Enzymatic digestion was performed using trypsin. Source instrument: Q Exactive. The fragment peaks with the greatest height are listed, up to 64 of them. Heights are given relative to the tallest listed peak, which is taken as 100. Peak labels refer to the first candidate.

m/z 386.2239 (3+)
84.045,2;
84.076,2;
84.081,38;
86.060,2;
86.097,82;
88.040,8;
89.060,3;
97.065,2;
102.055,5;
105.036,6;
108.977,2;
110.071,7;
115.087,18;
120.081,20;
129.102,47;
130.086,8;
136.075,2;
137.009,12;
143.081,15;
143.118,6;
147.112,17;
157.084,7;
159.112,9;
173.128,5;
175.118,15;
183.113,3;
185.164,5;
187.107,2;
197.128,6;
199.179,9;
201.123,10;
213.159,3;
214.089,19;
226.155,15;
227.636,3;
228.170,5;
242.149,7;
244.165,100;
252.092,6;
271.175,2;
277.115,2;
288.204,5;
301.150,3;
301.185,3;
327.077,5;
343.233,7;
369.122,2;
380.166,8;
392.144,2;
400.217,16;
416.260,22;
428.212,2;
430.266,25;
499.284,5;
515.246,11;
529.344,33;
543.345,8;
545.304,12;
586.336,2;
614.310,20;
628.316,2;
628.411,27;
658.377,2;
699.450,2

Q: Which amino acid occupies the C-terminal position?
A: K = lysine.

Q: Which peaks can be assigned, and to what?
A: imm K-NH3 at 84.081, imm L/I at 86.097, imm D at 88.040, y1-H2O at 129.102, y1-NH3 at 130.086, y1 at 147.112, y2-H2O at 226.155, b2 at 228.170, y2 at 244.165, internal KGD at 301.150, y3 at 343.233, b4 at 400.217, y4 at 430.266, b5 at 499.284, y5 at 543.345, b6 at 614.310, y6 at 658.377

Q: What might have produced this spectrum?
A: VKGDVDLSVPK - 0.99

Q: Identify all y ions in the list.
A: y1, y2, y3, y4, y5 and y6.

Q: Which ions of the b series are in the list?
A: b2, b4, b5 and b6.

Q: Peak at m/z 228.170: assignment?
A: m/z 228.170 is labelled b2, which refers to the first 2 residues (VK), charge 1+.

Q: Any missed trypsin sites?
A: The enzyme failed to cut after K2, giving a count of 1.